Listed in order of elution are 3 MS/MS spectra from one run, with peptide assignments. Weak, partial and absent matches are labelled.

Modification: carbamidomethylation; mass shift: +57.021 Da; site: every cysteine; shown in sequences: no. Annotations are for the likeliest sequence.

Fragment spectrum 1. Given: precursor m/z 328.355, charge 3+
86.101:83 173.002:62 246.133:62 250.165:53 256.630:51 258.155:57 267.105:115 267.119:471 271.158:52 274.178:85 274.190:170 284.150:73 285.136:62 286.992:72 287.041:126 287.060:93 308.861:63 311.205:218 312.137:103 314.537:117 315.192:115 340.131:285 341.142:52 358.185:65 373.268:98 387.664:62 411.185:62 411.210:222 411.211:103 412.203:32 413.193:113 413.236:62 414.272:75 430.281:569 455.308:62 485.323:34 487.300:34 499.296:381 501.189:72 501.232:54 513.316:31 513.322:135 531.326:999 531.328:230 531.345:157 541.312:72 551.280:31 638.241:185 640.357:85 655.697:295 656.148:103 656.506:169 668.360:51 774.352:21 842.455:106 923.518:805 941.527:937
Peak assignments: none made
Candidate: unknown
Measured neutral mass: 982.043 Da

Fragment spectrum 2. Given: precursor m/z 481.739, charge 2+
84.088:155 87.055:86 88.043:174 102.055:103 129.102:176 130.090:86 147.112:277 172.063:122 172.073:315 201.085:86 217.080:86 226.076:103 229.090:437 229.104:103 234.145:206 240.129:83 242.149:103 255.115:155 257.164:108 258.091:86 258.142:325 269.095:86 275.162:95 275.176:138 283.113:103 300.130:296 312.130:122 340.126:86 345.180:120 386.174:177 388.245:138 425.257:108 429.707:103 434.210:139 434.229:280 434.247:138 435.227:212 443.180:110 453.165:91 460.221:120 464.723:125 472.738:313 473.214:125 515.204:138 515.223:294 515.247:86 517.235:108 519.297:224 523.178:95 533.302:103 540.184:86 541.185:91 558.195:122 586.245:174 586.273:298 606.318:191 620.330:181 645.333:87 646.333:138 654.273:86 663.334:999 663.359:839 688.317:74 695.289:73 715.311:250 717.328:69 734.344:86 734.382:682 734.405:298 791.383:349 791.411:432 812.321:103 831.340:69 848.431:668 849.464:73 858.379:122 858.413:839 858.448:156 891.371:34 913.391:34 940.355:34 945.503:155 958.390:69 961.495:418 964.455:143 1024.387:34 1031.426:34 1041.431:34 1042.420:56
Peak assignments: 147.112 -> y1+ +K, 275.176 -> y2+ +Q, 519.297 -> y4+ +ML, 606.318 -> y5+ +S, 663.359 -> y6+ +G, 734.382 -> y7+ +A, 791.411 -> y8+ +G, 848.431 -> y9+ +G, 172.073 -> b2+ +NG, 229.090 -> b3+ +G, 300.130 -> b4+ +A, 688.317 -> b8+, 129.102 -> y1-H2O+, 258.142 -> y2-NH3+, 645.333 -> y6-H2O+, 646.333 -> y6-NH3+, 340.126 -> b5-NH3+, 558.195 -> b7-NH3+, 87.055 -> a1+, 472.738 -> precursor-H2O++, 460.221 -> int. SMLQ
Candidate: NGGAGSMLQK
Probability correct: 98%
Measured neutral mass: 961.463 Da

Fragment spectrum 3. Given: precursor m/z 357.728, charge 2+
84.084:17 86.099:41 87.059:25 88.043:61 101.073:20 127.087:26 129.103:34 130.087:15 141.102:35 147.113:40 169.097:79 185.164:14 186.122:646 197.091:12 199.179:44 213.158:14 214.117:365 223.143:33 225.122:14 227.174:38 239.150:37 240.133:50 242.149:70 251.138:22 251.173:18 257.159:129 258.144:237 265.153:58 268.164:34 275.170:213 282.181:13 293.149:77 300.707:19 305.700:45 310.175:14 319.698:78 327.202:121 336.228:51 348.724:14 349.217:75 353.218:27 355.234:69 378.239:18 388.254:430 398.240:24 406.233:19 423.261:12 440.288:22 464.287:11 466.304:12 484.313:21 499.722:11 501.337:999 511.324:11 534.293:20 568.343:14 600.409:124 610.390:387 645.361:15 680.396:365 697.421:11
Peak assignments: 147.113 -> y1+ +K, 388.254 -> y4+ +GAI, 501.337 -> y5+ +L, 251.173 -> y5++, 600.409 -> y6+ +V, 300.707 -> y6++, 214.117 -> b2+ +NV, 327.202 -> b3+ +L, 568.343 -> b6+ +GAI, 129.103 -> y1-H2O+, 130.087 -> y1-NH3+, 484.313 -> y5-NH3+, 197.091 -> b2-NH3+, 310.175 -> b3-NH3+, 186.122 -> a2+, 348.724 -> precursor-H2O++, 349.217 -> precursor-NH3++, 185.164 -> int. VL-CO, 213.158 -> int. VL, 242.149 -> int. LGA, 355.234 -> int. LGAI
Candidate: NVLGAIK
Probability correct: 30%
Alternative assignments: something else, 70%
Measured neutral mass: 713.441 Da

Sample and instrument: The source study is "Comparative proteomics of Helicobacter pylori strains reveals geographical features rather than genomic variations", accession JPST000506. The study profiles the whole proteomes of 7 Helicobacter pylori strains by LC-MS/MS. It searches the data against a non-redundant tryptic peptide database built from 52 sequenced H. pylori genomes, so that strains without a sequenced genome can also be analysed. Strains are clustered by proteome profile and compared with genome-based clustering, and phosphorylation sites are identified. Recorded for this sample: organism: Helicobacter pylori. For digestion, trypsin was used.